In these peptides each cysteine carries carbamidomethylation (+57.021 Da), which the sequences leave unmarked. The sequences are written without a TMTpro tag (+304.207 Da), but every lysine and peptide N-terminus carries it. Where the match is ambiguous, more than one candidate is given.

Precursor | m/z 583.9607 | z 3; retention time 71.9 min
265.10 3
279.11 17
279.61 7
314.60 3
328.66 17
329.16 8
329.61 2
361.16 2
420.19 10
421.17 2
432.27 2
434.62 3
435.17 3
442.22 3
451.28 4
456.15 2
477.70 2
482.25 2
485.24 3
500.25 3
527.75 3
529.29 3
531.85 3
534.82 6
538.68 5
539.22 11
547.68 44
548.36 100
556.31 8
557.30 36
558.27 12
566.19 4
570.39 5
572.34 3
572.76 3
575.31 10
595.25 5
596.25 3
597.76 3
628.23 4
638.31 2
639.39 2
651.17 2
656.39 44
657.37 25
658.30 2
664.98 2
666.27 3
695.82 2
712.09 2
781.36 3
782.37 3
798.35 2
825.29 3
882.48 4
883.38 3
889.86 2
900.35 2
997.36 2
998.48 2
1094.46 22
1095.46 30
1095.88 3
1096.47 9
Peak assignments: 361.16 y2, 432.27 y3, 595.25 y4, 781.36 y5, 882.48 y6, 997.36 y7, 1094.46 y8, 547.68 y8++, 420.19 b1, 557.30 b2, 279.11 b2++, 656.39 b3, 328.66 b3++, 434.62 b5++, 485.24 b6++, 638.31 b3-H2O, 529.29 a2, 421.17 b1 isotope, 558.27 b2 isotope, 657.37 b3 isotope
Top hit: DHVPDTWYAWR
Certainty: 0.99
Competing matches: none in contention
Formula: C76[13C]7H113N19[15N]2O21
Mass error: +0.4 ppm
Intensity explained: 47%
Backbone bonds with an ion: 9 of 10
Protein: Forsythia cell detaching factor protein (KY5_6874c, A0A291QJY9)
Protein positions: 240-250
Species: Streptomyces formicae
Measured neutral mass: 1748.860 Da

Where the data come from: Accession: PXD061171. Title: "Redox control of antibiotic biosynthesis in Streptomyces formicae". The sample was taken from Streptomyces formicae. The sample: material: whole-cell biomass; medium: SFM agar; time: 5 days growth. Protein cleavage by trypsin. Tandem mass spectra were obtained on Orbitrap Eclipse by means of CID fragmentation. Expect fragment mass errors of up to 0.5 m/z.